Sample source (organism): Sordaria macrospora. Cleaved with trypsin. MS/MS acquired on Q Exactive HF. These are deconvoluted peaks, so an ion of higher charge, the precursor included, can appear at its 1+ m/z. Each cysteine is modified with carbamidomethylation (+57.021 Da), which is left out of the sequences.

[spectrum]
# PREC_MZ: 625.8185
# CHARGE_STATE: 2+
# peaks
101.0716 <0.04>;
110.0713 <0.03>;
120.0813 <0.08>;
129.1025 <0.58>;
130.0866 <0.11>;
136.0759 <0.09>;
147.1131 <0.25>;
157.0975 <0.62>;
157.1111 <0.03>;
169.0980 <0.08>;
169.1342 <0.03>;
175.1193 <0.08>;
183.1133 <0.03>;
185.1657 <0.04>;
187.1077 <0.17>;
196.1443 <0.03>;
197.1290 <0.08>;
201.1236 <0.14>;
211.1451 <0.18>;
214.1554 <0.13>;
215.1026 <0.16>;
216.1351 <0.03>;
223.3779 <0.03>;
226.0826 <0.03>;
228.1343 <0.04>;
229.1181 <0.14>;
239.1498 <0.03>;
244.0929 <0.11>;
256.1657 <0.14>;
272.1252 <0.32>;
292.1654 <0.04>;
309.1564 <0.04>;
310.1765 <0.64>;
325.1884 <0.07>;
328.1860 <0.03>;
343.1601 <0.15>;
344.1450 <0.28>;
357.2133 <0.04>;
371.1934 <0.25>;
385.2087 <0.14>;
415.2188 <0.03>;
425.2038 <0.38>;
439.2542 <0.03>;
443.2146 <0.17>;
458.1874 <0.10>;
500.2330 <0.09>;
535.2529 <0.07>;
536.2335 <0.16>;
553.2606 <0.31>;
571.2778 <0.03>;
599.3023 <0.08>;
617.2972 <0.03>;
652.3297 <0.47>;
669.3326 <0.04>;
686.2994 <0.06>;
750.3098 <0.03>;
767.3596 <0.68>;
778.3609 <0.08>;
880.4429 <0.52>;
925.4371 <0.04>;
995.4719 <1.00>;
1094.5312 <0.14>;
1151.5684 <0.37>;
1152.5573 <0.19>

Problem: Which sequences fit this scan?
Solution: VGVDLDVQDYK
Chance of being right: 0.99

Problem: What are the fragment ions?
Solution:
ion	m/z
Q immonium	101.0716
a2	129.1025
y1-NH3	130.0866
Y immonium	136.0759
y1	147.1131
b2	157.0975
internal-VD-CO	187.1077
internal-DL-CO	201.1236
internal-VD	215.1026
internal-VQ	228.1343
internal-DL	229.1181
internal-QD	244.0929
b3	256.1657
internal-GVD	272.1252
y2-H2O	292.1654
y2	310.1765
internal-VDL	328.1860
internal-DVQ	343.1601
internal-DLD	344.1450
b4	371.1934
internal-GVDL	385.2087
y3	425.2038
internal-VDLD	443.2146
internal-DVQD	458.1874
y4-H2O	535.2529
y4-NH3	536.2335
y4	553.2606
b6	599.3023
y5	652.3297
y6	767.3596
y7	880.4429
y8	995.4719
y9	1094.5312
y10	1151.5684

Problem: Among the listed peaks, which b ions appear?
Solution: b2, b3, b4 and b6.